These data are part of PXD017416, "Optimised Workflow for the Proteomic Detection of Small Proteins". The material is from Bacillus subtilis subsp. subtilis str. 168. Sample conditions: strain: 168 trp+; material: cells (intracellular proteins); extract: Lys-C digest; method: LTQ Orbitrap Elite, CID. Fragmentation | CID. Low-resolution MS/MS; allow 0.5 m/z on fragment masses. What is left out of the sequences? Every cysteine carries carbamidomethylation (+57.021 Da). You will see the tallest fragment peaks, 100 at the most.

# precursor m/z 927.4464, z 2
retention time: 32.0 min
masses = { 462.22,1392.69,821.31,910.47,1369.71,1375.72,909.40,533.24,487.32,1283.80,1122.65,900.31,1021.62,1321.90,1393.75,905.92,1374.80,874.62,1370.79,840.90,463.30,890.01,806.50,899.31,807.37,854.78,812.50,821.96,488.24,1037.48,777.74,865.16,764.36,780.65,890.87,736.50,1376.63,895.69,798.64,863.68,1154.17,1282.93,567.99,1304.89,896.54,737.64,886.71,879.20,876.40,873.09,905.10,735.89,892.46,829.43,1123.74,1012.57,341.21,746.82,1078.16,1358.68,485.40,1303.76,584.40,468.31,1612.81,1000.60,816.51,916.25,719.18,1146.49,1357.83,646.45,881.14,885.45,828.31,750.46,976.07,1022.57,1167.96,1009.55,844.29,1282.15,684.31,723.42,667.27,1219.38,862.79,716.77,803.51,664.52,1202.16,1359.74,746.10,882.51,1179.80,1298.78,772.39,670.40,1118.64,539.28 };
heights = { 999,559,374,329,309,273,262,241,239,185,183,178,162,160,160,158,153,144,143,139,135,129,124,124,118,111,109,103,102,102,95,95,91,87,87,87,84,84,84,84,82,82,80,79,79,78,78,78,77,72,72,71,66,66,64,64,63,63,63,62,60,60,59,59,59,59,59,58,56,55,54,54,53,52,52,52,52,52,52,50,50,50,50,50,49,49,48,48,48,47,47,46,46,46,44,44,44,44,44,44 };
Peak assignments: [(462.22, "y4"), (533.24, "y5"), (646.45, "y6"), (806.50, "y7"), (1021.62, "y9"), (1122.65, "y10"), (1369.71, "y12"), (821.31, "y15^2"), (485.40, "b5"), (1392.69, "b13"), (812.50, "y15-H2O^2"), (468.31, "b5-NH3"), (816.51, "b8-NH3"), (1303.76, "b12-H2O"), (1375.72, "b13-NH3"), (463.30, "y4+i"), (1022.57, "y9+i"), (1123.74, "y10+i"), (1370.79, "y12+i"), (1376.63, "b13-NH3+i"), (1393.75, "b13+i")]
Shortlist:
  VISNASCTTNCLAPFAK [99%]
Modifications: only the fixed ones | Theoretical neutral mass: 1852.8812 Da | Precursor mass error: -1.6 ppm | Cleavages seen: 8 of 16 | Source protein: Glyceraldehyde-3-phosphate dehydrogenase 1 (gapA, P09124) | Organism: Bacillus subtilis | Peptide ends: one end was not made by the enzyme